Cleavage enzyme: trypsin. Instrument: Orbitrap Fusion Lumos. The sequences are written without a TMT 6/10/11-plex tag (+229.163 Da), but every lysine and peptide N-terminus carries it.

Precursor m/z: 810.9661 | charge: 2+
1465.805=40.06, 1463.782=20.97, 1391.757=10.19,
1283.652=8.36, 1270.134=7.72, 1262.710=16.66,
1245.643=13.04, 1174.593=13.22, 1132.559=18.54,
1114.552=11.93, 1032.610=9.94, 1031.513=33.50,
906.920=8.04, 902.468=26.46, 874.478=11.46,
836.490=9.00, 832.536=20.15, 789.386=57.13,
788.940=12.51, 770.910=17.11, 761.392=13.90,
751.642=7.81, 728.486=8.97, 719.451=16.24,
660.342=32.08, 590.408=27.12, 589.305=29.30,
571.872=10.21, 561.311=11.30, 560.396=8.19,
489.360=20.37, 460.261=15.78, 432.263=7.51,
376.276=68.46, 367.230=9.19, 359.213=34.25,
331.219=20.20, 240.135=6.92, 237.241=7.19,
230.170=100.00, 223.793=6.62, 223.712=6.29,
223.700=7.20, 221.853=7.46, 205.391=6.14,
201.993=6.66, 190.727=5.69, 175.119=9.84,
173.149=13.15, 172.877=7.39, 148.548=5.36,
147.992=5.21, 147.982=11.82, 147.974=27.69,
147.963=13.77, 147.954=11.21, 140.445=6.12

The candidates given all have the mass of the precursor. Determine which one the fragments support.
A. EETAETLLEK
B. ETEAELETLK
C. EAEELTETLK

Candidate B.

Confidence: 0.90
What each peak is:
* 376.276 = y1
* 489.360 = y2
* 590.408 = y3
* 719.451 = y4
* 832.536 = y5
* 1032.610 = y7
* 1262.710 = y9
* 359.213 = b1
* 460.261 = b2
* 589.305 = b3
* 660.342 = b4
* 789.386 = b5
* 902.468 = b6
* 1031.513 = b7
* 1132.559 = b8
* 1245.643 = b9
* 1114.552 = b8-18
* 331.219 = a1
* 432.263 = a2
* 561.311 = a3
* 761.392 = a5
* 874.478 = a6
* 230.170 = intact tag